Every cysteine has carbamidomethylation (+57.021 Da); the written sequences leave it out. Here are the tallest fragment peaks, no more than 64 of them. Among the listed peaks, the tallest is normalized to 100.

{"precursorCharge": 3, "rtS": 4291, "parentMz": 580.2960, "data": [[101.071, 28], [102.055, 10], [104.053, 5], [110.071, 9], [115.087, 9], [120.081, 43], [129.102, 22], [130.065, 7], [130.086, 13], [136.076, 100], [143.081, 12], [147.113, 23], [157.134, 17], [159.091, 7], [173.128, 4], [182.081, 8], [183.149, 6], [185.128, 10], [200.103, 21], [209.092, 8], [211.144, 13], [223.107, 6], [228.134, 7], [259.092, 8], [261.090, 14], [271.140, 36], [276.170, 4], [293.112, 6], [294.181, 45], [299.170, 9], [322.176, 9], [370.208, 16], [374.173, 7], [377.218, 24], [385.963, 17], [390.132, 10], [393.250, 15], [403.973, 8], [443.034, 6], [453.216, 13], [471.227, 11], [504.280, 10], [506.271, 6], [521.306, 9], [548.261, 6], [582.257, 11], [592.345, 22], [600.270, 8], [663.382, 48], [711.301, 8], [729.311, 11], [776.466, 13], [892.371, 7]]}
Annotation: 147.113 y_1 +K, 294.181 y_2 +F, 393.250 y_3 +V, 521.306 y_4 +Q, 592.345 y_5 +A, 663.382 y_6 +A, 776.466 y_7 +I, 471.227 b_4, 600.270 b_5 +E, 729.311 b_6 +E, 892.371 b_7 +Y, 129.102 y_1-18, 130.086 y_1-17, 276.170 y_2-18, 504.280 y_4-17, 209.092 b_2-18, 322.176 b_3-18, 453.216 b_4-18, 582.257 b_5-18, 711.301 b_6-18, 102.055 a_1, 115.087 internal AA-28, 143.081 internal AA, 157.134 internal AI-28, 183.149 internal PL-28, 185.128 internal AI, 200.103 internal AQ, 211.144 internal PL, 228.134 internal QV, 259.092 internal EE, 261.090 internal ME, 271.140 internal AAQ, 293.112 internal EY, 299.170 internal AQV, 370.208 internal AAQV, 374.173 internal LME, 390.132 internal MEE, 101.071 immonium Q, 104.053 immonium M, 120.081 immonium F, 136.076 immonium Y
Proposed peptide: EPLMEEYAIAAQVFK (99%)
PTMs: none | Molecular formula: C80H123N17O24S | Calculated mass: 1737.8648 Da | Share of listed intensity explained: 87% | Bonds covered: 11 of 14 | Taxon: Mus musculus | Measured neutral mass: 1737.866 Da | Order not shown by the fragments: E1-M4

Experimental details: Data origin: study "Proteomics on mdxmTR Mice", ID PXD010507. Source organism: Mus musculus. Experimental condition: strain: mdxmTR; material: skeletal muscle. Enzymatic digestion was performed using trypsin. The spectra were recorded on Q Exactive.